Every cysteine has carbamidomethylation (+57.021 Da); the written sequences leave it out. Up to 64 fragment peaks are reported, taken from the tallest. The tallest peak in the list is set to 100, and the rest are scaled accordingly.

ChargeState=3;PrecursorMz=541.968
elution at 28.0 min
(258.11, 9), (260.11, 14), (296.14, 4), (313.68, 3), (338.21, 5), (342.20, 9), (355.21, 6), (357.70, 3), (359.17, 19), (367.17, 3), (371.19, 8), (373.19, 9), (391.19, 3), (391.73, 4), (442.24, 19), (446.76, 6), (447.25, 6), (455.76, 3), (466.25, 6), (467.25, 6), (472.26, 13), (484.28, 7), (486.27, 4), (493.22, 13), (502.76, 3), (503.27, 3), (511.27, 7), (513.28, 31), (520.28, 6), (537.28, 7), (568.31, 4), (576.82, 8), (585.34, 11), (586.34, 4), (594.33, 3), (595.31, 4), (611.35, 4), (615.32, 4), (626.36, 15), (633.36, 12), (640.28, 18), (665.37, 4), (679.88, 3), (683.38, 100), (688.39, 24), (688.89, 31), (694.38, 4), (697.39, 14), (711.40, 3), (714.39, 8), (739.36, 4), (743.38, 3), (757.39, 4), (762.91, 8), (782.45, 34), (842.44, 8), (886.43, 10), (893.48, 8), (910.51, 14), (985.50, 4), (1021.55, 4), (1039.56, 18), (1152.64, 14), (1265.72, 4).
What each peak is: internal EQ 258.11, internal MQ 260.11, internal ASH 296.14, y6 2+ 313.68, y7 2+ 342.20, y3 355.21, b3 359.17, internal ASHA 367.17, internal LEQ 371.19, internal MQL 373.19, y8 2+ 391.73, y4 442.24, y9-H2O 2+ 446.76, y9-NH3 2+ 447.25, y9 2+ 455.76, b4 472.26, internal QLLE 484.28, internal MQLL 486.27, y10-H2O 2+ 511.27, y5 513.28, y10 2+ 520.28, y11 2+ 576.82, b5 585.34, y6 626.36, y12 2+ 633.36, y7-H2O 665.37, y7 683.38, y13-H2O 2+ 688.39, y13-NH3 2+ 688.89, y13 2+ 697.39, b6 714.39, y14 2+ 762.91, y8 782.45, b7 842.44, y9-NH3 893.48, y9 910.51, y10-H2O 1021.55, y10 1039.56, y11 1152.64, y12 1265.72
Match: VMQLLEQVGLASHAK
Posterior probability: 0.99
Mods: none | Explained intensity: 81% | Bonds covered: 12 of 14 | Source protein: ABC transporter, ATP-binding protein (MXAN_2430, Q1D9M3) | Location: 132-146 | Species: Myxococcus xanthus | Order not fixed by the main ion series: H13-K15
Probably mixed in: KGPMTLEEVFSCAR (3+, m/z 542.27): y4 493.22, y5 640.28, b7 757.39, b8 886.43, b9 985.50

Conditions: The sample was obtained from Myxococcus xanthus DK 1622. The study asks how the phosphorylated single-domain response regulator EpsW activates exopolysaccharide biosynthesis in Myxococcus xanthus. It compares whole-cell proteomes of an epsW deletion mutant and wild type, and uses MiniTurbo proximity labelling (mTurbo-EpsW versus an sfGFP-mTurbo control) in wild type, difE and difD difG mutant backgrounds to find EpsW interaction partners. The peptides come from proteins digested with trypsin. The instrument was Orbitrap Exploris 480, and the fragmentation method was HCD.